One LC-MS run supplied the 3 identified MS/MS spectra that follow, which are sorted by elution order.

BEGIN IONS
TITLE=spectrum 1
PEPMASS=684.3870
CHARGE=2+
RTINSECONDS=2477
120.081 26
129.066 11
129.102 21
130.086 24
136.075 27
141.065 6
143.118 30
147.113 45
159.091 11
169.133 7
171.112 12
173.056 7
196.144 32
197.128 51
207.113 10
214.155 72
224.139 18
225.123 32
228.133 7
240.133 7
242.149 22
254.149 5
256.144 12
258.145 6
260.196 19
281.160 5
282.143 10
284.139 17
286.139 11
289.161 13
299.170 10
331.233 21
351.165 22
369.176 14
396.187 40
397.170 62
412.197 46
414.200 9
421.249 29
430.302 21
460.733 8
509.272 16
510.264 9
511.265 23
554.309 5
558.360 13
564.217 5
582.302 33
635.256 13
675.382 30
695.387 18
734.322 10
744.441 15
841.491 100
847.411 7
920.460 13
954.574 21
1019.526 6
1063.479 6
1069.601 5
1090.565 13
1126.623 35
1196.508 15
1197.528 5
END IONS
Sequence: QLGDLPWQVAIK [99%]
Peak labels: 129.102 y1-H2O, 130.086 y1-NH3, 143.118 int LG-CO, 147.113 y1, 159.091 Imm-W, 171.112 int LG, 173.056 int GD, 214.155 a2, 224.139 b2-H2O, 225.123 b2-NH3, 228.133 int QV, 242.149 b2, 256.144 int PW-CO, 260.196 y2, 281.160 b3-H2O, 282.143 b3-NH3, 284.139 int PW, 286.139 int LGD, 299.170 b3, 331.233 y3, 396.187 b4-H2O, 397.170 b4-NH3, 412.197 int PWQ, 414.200 b4, 421.249 y7^2+, 430.302 y4, 509.272 b5-H2O, 511.265 int PWQV, 558.360 y5, 582.302 int PWQVA, 675.382 precursor-H2O^2+, 695.387 int PWQVAI, 744.441 y6, 841.491 y7, 920.460 b8-H2O, 954.574 y8, 1019.526 b9-H2O, 1069.601 y9, 1090.565 b10-H2O, 1126.623 y10

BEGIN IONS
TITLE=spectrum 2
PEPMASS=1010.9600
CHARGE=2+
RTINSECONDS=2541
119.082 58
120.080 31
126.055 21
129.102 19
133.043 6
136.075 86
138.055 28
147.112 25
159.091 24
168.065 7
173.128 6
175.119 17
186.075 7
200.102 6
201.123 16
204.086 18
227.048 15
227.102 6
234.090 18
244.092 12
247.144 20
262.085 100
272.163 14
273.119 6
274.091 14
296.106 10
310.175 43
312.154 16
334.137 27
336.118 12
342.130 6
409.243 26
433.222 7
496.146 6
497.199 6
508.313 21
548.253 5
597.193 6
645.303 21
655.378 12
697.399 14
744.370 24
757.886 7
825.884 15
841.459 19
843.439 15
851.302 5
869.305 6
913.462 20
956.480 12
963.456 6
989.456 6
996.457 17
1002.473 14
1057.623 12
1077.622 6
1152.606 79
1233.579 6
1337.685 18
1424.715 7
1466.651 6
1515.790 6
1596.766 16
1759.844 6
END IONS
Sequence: TC(+57.02)YGDSGQPVDWFVVYK [99%]
Peak labels: 120.080 Imm-F, 129.102 y1-H2O, 133.043 Imm-C(cam), 136.075 Imm-Y, 147.112 y1, 159.091 Imm-W, 234.090 a2, 247.144 int FV, 262.085 b2, 273.119 int SGQ, 310.175 y2, 312.154 int PVD, 336.118 int YGD, 409.243 y3, 433.222 int WFV, 496.146 int C(+57.02)YGD, 508.313 y4, 597.193 b5, 645.303 int PVDWF, 655.378 y5, 744.370 int PVDWFV, 841.459 y6, 851.302 b8-H2O, 869.305 b8, 956.480 y7, 1152.606 y9, 1337.685 y11, 1424.715 y12, 1596.766 y14

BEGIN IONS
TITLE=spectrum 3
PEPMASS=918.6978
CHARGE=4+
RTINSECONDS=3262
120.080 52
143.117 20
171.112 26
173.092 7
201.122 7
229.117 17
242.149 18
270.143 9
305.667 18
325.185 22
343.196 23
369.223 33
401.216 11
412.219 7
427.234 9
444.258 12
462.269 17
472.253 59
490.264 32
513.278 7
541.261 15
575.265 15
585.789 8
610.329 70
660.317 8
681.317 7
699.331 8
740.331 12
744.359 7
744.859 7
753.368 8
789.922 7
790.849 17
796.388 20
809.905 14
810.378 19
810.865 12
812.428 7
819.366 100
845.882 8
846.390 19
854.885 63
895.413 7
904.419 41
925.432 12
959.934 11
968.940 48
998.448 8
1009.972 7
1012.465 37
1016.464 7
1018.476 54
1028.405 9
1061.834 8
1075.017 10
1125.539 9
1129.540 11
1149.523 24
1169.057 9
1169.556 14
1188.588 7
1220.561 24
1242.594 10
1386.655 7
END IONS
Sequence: GLATFPATAAESAFSTLVEVAGTC(+57.02)VAHSEGEPGSPPR [99%]
Peak labels: 120.080 Imm-F, 143.117 a2, 171.112 b2, 173.092 int AT, 201.122 int VE-CO, 229.117 int VE, 242.149 b3, 270.143 int PAT, 305.667 y6^2+, 325.185 b4-H2O, 343.196 b4, 369.223 y3, 412.219 int PATAA, 462.269 a5, 472.253 b5-H2O, 490.264 b5, 513.278 y5, 541.261 int PATAAE, 575.265 y11^2+, 610.329 y6, 660.317 y13^2+, 740.331 y14^2+, 790.849 y15^2+, 796.388 y8, 812.428 b9-H2O, 819.366 y16^2+, 845.882 y17-H2O^2+, 854.885 y17^2+, 895.413 y18-H2O^2+, 904.419 y18^2+, 925.432 y9, 959.934 y19-H2O^2+, 968.940 y19^2+, 1012.465 y10, 1018.476 y20^2+, 1075.017 y21^2+, 1125.539 y22^2+, 1149.523 y11, 1169.057 y23^2+, 1169.556 y23^2+ M+1, 1188.588 b13, 1220.561 y12, 1242.594 y24^2+

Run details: Organism: Homo sapiens. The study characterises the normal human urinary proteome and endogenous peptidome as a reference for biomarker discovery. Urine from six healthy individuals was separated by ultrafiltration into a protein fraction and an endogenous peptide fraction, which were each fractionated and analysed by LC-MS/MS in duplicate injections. Recorded for this sample: material: urine; clinical group: healthy; extract: protein fraction (ultrafiltration retentate, digested); fraction: fraction 3-5; method: LC-MS/MS, Q Exactive. Which fragmentation method? HCD.